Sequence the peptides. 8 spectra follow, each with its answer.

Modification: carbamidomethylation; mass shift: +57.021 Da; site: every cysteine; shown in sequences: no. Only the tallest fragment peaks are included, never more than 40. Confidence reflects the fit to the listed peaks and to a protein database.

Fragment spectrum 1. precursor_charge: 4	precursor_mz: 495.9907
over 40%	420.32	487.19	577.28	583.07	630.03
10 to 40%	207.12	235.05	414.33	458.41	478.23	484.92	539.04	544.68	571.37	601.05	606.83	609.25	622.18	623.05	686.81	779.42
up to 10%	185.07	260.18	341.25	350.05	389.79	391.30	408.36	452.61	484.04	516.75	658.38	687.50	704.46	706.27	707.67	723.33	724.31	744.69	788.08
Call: YADGSDNPEGHISAILGHK
Confidence: firm
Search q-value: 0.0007; Protein: Ribonuclease R (rnr, A0A0H3KBL1); Taxon: Staphylococcus aureus; Observed mass: 1979.934 Da; Residues whose order the peaks leave open: Y1-A2, P8-E9, G10-L16, G17-K19
Annotated peaks: {"a2": 207.12, "b2": 235.05, "y3": 341.25, "b3": 350.05, "y13+++": 458.41, "y10++": 516.75, "y16+++": 544.68, "y17+++": 583.07, "b6": 609.25, "y12++": 630.03, "y13++": 686.81, "b7-NH3": 706.27, "b7": 723.33, "b7 isotope": 724.31, "y14++": 744.69, "y15++": 788.08}

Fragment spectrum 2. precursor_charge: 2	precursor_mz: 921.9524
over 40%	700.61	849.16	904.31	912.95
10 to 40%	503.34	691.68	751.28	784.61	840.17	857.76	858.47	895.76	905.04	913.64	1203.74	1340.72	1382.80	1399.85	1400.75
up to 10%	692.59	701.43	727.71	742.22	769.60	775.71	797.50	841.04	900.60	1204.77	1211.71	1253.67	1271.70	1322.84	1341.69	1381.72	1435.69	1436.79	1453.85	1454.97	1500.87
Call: ENVTPVYDRHELNEK
Confidence: firm
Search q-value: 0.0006; Protein: 4-hydroxy-tetrahydrodipicolinate reductase (dapB, A6QGU7); Taxon: Staphylococcus aureus; Observed mass: 1841.890 Da; Residues whose order the peaks leave open: N2-V3, P5-V6, Y7-R9
Annotated peaks: {"y4": 503.34, "y11-H2O++": 691.68, "y11++": 700.61, "b12++": 727.71, "y12-H2O++": 742.22, "y12++": 751.28, "y6": 769.60, "b13++": 784.61, "b14++": 849.16, "y14++": 857.76, "b8-H2O": 900.60, "p-H2O++": 912.95, "y9": 1203.74, "y9 isotope": 1204.77, "b10": 1211.71, "b11-H2O": 1322.84, "b11": 1340.72, "b11 isotope": 1341.69, "y11-H2O": 1381.72, "y11-NH3": 1382.80, "y11": 1399.85, "y11 isotope": 1400.75, "b12-H2O": 1435.69, "b12": 1453.85, "b12 isotope": 1454.97, "y12": 1500.87}

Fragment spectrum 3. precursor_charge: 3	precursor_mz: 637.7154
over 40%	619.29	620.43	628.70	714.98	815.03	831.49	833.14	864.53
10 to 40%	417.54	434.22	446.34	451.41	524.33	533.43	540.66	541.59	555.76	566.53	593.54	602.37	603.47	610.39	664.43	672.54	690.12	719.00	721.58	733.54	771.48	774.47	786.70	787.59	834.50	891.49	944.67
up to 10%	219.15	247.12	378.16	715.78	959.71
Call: FVPGILIGAVIGGAISLADK
Confidence: good
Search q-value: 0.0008; Protein: Uncharacterized protein (NWMN_1820, A0A0H3KHI4); Taxon: Staphylococcus aureus; Observed mass: 1910.124 Da; Residues whose order the peaks leave open: F1-V2, P3-V10, G13-I15, L17-K20
Annotated peaks: {"a2": 219.15, "b2": 247.12, "y4": 446.34, "y5": 533.43, "b15++": 690.12, "b16++": 733.54, "y8": 774.47, "y9": 831.49, "y18++": 833.14, "y10": 944.67}

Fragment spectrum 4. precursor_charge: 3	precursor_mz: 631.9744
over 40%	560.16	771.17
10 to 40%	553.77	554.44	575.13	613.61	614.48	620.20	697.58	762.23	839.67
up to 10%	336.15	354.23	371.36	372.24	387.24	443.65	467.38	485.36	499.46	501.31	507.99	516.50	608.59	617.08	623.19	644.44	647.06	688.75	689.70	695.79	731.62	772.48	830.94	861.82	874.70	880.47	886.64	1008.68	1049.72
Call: SEHFTYDKNQQVNGVK
Confidence: firm
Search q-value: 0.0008; Protein: Aerobic glycerol-3-phosphate dehydrogenase (glpD, Q99UH2); Taxon: Staphylococcus aureus; Observed mass: 1892.901 Da; Residues whose order the peaks leave open: S1-E2, Y6-D7, V12-V15
Annotated peaks: {"b3-H2O": 336.15, "b3": 354.23, "b4": 501.31, "y9++": 507.99, "y5": 516.50, "y14+++": 560.16, "y6": 644.44, "y11++": 647.06, "y12++": 697.58, "y13-H2O++": 762.23, "y13++": 771.17, "y7": 772.48, "y14++": 839.67, "b15++": 874.70, "b7": 880.47, "y8": 886.64, "b8": 1008.68}

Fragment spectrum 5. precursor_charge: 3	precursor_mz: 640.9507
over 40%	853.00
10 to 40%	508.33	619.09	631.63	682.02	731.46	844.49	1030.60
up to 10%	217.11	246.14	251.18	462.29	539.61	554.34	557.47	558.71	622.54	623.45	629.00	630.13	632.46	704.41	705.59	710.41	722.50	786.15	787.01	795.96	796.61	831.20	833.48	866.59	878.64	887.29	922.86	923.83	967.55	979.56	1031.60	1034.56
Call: SENEVDDMIEEPEKEK
Confidence: good
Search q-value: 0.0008; Protein: Uncharacterized protein (NWMN_0547, A0A0H3KEP4); Taxon: Staphylococcus aureus; Observed mass: 1919.830 Da; Residues whose order the peaks leave open: S1-E2, D6-K16
Annotated peaks: {"b2": 217.11, "b9-H2O++": 508.33, "y11++": 682.02, "y12++": 731.46, "y13++": 795.96, "y14++": 853.00}

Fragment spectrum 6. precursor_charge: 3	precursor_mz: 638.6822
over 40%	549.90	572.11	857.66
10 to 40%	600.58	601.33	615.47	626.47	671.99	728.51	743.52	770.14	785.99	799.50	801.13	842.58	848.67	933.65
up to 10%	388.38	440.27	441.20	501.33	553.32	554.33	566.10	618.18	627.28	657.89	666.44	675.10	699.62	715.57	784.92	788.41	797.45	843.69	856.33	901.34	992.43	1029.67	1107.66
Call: TVLDHLKDGGYDVIAIGK
Confidence: firm
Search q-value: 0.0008; Protein: Phosphopentomutase (deoB, A6QDC3); Taxon: Staphylococcus aureus; Observed mass: 1913.025 Da; Residues whose order the peaks leave open: T1-V2, L6-K7, D8-Y11, G17-K18
Annotated peaks: {"y4": 388.38, "y5": 501.33, "y11++": 554.33, "y16+++": 572.11, "y6 or b11++": 600.58, "b12++": 657.89, "y13++": 675.10, "y7": 715.57, "y14++": 743.52, "b15++": 799.50, "y15++": 801.13, "y16-H2O++": 848.67, "b16++": 856.33, "y16++": 857.66, "y11": 1107.66}

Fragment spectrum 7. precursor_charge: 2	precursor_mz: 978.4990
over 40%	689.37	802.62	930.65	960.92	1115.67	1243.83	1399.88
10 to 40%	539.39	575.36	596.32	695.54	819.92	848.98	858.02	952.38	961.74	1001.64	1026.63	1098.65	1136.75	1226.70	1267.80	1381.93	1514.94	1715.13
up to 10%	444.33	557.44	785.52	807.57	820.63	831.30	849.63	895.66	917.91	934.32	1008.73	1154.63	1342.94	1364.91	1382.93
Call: LQTVDGVQNAQLNGQTNR
Confidence: firm
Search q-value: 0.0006; Protein: Acriflavin resistance protein (NWMN_2162, A0A0H3K9Y3); Taxon: Staphylococcus aureus; Observed mass: 1954.983 Da; Residues whose order the peaks leave open: L1-Q2, G14-R18
Annotated peaks: {"b5-H2O": 539.39, "b5": 557.44, "y5": 575.36, "b6-H2O": 596.32, "y6": 689.37, "b7-H2O": 695.54, "y7-NH3": 785.52, "y7": 802.62, "y15++": 807.57, "y16++": 858.02, "y8": 930.65, "y9": 1001.64, "b10-H2O": 1008.73, "b10": 1026.63, "y10-NH3": 1098.65, "y10": 1115.67, "b11-H2O": 1136.75, "b11": 1154.63, "y11-NH3": 1226.70, "y11": 1243.83, "b12": 1267.80, "y12": 1342.94, "b13-NH3": 1364.91, "b13": 1381.93, "b13 isotope": 1382.93, "y13": 1399.88, "y14": 1514.94, "y16": 1715.13}

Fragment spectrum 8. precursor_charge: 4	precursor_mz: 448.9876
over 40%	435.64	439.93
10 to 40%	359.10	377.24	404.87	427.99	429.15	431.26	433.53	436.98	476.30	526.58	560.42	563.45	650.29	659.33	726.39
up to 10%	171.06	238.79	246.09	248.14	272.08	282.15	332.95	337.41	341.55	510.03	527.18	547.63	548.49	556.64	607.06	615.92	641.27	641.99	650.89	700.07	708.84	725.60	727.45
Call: NTKVENDKVTTSVETK
Confidence: firm
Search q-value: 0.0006; Protein: Lytic regulatory protein (NWMN_2051, A0A0H3KE71); Taxon: Staphylococcus aureus; Observed mass: 1791.921 Da; Residues whose order the peaks leave open: T2-T11, T15-K16
Annotated peaks: {"y4++": 238.79, "y2": 248.14, "y5++": 282.15, "y3": 377.24, "b12+++": 439.93, "y4": 476.30, "y15+++": 560.42, "y5": 563.45, "b11++": 615.92, "b12-H2O++": 650.29, "b12++": 659.33, "b13++": 708.84}

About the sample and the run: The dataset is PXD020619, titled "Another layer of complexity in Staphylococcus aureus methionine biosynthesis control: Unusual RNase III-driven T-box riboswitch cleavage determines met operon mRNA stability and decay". Sample origin: Staphylococcus aureus subsp. aureus str. Newman. The proteins were cleaved with trypsin. The fragment scans are low resolution (about ±0.5 m/z).